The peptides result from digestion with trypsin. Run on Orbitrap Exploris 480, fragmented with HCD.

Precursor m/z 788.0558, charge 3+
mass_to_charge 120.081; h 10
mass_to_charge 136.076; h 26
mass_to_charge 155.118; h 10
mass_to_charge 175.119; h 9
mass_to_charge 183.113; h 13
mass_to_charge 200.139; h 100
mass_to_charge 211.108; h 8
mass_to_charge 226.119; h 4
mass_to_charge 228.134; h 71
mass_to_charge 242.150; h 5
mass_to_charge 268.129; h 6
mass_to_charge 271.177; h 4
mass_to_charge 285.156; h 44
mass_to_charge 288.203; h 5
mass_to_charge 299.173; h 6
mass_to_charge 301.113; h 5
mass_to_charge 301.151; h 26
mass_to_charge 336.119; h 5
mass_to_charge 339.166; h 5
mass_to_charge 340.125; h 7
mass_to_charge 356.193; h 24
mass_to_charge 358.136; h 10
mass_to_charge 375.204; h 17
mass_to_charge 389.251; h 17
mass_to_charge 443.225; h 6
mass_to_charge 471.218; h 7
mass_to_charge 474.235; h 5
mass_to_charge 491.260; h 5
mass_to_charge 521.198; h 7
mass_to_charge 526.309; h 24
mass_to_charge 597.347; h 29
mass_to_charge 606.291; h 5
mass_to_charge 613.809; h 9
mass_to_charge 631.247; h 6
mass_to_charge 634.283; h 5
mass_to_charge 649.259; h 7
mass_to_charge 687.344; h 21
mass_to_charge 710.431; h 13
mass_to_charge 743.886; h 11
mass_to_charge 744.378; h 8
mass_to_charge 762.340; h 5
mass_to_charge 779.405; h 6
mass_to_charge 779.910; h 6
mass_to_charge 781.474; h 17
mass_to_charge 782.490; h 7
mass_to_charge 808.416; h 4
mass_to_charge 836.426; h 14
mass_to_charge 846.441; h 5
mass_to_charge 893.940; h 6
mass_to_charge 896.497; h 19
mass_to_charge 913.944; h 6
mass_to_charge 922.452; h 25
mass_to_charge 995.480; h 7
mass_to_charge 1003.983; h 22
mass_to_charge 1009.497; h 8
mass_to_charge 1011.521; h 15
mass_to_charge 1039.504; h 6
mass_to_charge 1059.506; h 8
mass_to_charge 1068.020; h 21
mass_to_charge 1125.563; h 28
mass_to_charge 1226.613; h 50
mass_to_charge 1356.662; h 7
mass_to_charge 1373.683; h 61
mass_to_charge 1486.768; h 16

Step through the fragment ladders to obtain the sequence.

With m/z 788.0558 and charge 3+, the precursor has a neutral mass of 2361.146 Da.

y ladder (C-terminus first), start = water + proton (19.018):
y1 175.119: +156.101 = R
y2 288.203: +113.084 = L/I
y3 389.251: +101.048 = T
y4 526.309: +137.058 = H
y5 597.347: +71.038 = A
y6 710.431: +113.084 = L/I
y7 781.474: +71.043 = A
y8 896.497: +115.023 = D
y9 1011.521: +115.024 = D
y10 1125.563: +114.042 = N
y11 1226.613: +101.050 = T
y12 1373.683: +147.070 = F
y13 1486.768: +113.085 = L/I
Delta mass, final y ion to intact peptide (MH+): 875.38 = a gap, not read here

From a start of one proton (1.007), the b ions read from the N-terminal end:
b2 228.134: +227.127 = perhaps A + R, or L/I + N, or Q + V (order unknown)
b3 285.156: +57.022 = G
b4 356.193: +71.037 = A

Between the cleavages of b 356.193 and y 1486.768, by the precursor mass: 520.20 = a gap, not read here

Partial sequence: [227.127 Da]GA[520.20 Da]LFTNDDALAHTLR. Mass does not tell L from I, so L stands for either.

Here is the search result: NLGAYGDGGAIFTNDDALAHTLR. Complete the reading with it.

- NL: calculated 227.127, observed 227.127
- YGDGGA: calculated 520.192, observed 520.20
Peptide mass: 2361.135 Da (calculated).

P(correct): 99%
Fragment assignments:
ion	m/z
y1	175.12
y2	288.20
y3	389.25
y4	526.31
y5	597.35
y6	710.43
y7	781.47
y8	896.50
y9	1011.52
y10	1125.56
y11	1226.61
y11++	613.81
y12	1373.68
y12++	687.34
y13	1486.77
y13++	743.89
y14++	779.41
y16++	836.43
y17++	893.94
y18++	922.45
y19++	1003.98
y20++	1039.50
y21++	1068.02
b2	228.13
b3	285.16
b4	356.19
y2-NH3	271.18
y12-NH3	1356.66
y18-NH3++	913.94
y21-NH3++	1059.51
b2-NH3	211.11
b3-NH3	268.13
b4-NH3	339.17
a2	200.14
internal LGA	242.15
internal GGAI	299.17
internal DGGA	301.11
internal YGD	336.12
Imm-F	120.08
Imm-Y	136.08
y14++ iso1	779.91